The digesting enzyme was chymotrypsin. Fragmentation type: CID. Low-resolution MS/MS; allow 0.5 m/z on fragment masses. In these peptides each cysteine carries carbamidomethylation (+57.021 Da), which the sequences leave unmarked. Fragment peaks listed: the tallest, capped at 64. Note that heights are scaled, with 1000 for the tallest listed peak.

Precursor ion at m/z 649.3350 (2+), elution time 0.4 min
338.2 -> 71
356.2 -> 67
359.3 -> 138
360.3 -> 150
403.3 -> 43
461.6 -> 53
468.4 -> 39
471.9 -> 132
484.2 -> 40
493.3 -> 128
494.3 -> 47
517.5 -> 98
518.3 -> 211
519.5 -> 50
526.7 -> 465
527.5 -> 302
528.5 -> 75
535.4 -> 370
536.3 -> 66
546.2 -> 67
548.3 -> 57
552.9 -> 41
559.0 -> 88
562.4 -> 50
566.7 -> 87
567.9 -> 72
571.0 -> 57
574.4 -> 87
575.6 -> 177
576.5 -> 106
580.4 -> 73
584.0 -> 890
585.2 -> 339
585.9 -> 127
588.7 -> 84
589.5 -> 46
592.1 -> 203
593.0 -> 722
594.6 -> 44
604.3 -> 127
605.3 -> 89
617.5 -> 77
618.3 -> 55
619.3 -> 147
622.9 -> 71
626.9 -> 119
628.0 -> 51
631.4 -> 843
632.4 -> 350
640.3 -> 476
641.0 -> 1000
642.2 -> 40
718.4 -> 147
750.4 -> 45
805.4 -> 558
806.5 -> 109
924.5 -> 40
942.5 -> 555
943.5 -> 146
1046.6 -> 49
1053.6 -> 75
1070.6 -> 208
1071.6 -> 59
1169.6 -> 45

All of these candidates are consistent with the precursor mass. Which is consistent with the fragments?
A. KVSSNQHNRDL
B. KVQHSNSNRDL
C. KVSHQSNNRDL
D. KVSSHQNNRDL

Answer B: KVQHSNSNRDL. Match counts for b and y ions: 8 for A, 17 for B, 12 for C and 9 for D.

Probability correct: 0.99
Peak labels: {"b10^2": 584.0, "y7": 805.4, "y8": 942.5, "p-18^2": 640.3, "y10^2": 585.2, "y9": 1070.6, "y6": 718.4, "y8 13C": 943.5, "y8^2": 471.9, "b4": 493.3, "y5": 604.3, "y7 13C": 806.5, "y9-17": 1053.6, "b5": 580.4, "b3-18": 338.2, "b3": 356.2, "y9 13C": 1071.6, "b5-18": 562.4, "b4 13C": 494.3, "y10": 1169.6, "y3": 403.3, "y8-18": 924.5}